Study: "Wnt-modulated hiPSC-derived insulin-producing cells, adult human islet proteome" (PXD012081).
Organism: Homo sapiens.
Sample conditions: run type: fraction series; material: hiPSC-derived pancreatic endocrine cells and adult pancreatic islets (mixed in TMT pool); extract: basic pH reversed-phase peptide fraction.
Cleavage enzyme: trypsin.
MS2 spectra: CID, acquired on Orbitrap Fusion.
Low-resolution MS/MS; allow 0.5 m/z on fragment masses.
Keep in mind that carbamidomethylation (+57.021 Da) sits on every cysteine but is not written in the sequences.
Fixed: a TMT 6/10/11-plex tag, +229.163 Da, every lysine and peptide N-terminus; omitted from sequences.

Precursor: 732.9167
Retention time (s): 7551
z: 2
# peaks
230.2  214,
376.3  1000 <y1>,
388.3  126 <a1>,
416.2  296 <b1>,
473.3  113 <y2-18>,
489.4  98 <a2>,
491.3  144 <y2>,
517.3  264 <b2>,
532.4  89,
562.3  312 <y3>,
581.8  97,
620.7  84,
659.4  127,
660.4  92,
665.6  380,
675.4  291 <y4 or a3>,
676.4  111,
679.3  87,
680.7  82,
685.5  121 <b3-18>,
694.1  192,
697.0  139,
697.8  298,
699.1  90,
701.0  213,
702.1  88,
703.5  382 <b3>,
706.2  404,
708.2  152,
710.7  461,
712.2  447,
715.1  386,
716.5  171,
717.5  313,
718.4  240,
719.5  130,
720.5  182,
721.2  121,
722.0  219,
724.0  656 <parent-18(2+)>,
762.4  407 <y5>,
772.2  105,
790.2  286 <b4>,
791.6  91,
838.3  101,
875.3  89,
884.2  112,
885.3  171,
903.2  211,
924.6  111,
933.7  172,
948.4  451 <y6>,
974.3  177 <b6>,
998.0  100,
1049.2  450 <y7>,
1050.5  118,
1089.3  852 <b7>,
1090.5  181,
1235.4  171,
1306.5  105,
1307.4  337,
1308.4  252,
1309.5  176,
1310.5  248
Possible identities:
1. WTWSIADK (confidence 99%)
Modified residues: only the fixed ones; Elemental formula: C64[13C]8H107N13[15N]2O17; Calculated mass: 1463.8178 Da; Precursor error: +0.7 ppm; Intensity explained: 43%; Cleavages seen: 7 of 7; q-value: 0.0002; Precursor neutral mass: 1463.819 Da